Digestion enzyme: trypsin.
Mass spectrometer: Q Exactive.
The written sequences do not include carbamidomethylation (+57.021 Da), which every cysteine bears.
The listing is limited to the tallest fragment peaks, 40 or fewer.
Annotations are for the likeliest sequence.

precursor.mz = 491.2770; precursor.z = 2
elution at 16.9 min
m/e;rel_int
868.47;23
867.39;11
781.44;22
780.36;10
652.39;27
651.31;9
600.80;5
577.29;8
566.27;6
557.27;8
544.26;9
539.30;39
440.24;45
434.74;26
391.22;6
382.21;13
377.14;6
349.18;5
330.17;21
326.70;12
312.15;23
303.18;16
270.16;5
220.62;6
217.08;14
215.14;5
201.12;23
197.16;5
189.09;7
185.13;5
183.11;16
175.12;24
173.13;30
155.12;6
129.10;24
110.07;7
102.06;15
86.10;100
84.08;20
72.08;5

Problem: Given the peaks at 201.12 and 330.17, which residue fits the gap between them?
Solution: It works out to 129.05, which fits glutamate (E) (residue mass 129.04).

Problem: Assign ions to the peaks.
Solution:
  175.12 y1
  303.18 y2
  440.24 y3
  539.30 y4
  270.16 y4++
  652.39 y5
  326.70 y5++
  781.44 y6
  391.22 y6++
  868.47 y7
  434.74 y7++
  201.12 b2
  330.17 b3
  382.21 y6-H2O++
  183.11 b2-H2O
  312.15 b3-H2O
  173.13 a2
  189.09 int SE-CO
  217.08 int SE
  72.08 Imm-V
  86.10 Imm-L/I
  102.06 Imm-E
  110.07 Imm-H

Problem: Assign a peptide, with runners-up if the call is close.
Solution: LSELVHQR - near certain

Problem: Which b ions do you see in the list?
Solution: b2 and b3.

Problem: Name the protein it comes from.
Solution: Two-component regulator (FRAAL6413, Q0RBZ4), residues 149 to 156.